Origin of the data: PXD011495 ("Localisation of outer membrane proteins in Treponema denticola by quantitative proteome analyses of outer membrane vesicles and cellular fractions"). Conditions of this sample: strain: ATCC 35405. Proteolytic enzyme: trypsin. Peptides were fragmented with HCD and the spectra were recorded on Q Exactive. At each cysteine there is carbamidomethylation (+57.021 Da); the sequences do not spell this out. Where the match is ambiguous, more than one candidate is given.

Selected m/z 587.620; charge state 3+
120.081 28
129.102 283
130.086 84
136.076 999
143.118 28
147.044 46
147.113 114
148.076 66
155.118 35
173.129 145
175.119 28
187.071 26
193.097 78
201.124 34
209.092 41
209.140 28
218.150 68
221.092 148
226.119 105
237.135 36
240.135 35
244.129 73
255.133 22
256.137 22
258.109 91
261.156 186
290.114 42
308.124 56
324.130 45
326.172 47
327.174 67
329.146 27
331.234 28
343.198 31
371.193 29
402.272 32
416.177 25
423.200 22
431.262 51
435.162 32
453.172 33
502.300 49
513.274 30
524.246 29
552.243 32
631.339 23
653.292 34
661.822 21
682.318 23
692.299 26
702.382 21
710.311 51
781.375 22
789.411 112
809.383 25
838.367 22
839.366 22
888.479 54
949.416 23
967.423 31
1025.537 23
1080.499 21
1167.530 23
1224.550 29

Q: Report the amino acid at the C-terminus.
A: K (lysine).

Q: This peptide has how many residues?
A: Residues: 17.

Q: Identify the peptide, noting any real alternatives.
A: YGSIEGEHVSAEAGINK 0.99

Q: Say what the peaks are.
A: {"129.10": "y1-H2O", "130.09": "y1-NH3", "136.08": "imm. Y", "147.11": "y1", "173.13": "internal SI-CO", "187.07": "internal EG", "193.10": "a2", "201.12": "internal SI", "209.14": "internal HV-CO", "221.09": "b2", "237.14": "internal HV", "244.13": "y2-NH3", "258.11": "internal EAG", "261.16": "y2", "290.11": "b3-H2O", "308.12": "b3", "324.13": "internal GEH", "329.15": "internal AEAG", "371.19": "internal EAGI", "423.20": "internal GEHV", "431.26": "y4", "453.17": "internal EGEH", "502.30": "y5", "513.27": "y10(2+)", "631.34": "y6", "661.82": "y13-H2O(2+)", "702.38": "y7", "789.41": "y8", "888.48": "y9", "1025.54": "y10"}

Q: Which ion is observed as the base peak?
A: The peak at m/z 136.076 comes from imm. Y, that is, the immonium ion of tyrosine.

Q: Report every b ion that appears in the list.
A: b2 and b3.